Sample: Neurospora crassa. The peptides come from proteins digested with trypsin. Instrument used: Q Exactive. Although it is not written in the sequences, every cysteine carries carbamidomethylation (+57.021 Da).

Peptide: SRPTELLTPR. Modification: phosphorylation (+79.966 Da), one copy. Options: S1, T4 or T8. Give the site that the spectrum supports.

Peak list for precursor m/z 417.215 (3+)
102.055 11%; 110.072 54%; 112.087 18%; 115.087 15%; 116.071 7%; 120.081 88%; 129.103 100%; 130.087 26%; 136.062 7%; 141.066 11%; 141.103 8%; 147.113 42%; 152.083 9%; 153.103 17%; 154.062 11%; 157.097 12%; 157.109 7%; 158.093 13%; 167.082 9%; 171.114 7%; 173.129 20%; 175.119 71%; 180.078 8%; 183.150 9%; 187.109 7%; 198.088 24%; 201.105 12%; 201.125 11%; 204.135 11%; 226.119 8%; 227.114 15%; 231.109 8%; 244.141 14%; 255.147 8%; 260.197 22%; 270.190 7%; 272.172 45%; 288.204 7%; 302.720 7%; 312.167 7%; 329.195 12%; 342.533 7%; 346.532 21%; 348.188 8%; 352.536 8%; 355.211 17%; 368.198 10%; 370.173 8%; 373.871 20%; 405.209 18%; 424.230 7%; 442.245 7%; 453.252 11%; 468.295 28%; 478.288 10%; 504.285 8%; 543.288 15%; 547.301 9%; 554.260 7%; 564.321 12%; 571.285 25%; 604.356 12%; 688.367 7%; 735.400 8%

Assigned site T8: SRPTELLT[Phospho]PR. b4 at 442.245 and b5 at 571.285 can be explained by T8 but not by T4. When tested against b2 at 244.141, b4 at 442.245 and b5 at 571.285, the placement at T8 holds and the placement at S1 does not.

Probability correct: 99%
Matched peaks: 102.055 = imm. E, 112.087 = imm. R-NH3, 157.109 = y1-H2O, 158.093 = y1-NH3, 175.119 = y1, 227.114 = b2-NH3, 244.141 = b2, 255.147 = y2-NH3, 272.172 = y2, 355.211 = y3-H3PO4, 424.230 = b4-H2O, 442.245 = b4, 468.295 = y4-H3PO4, 543.288 = a5, 554.260 = b5-NH3, 571.285 = b5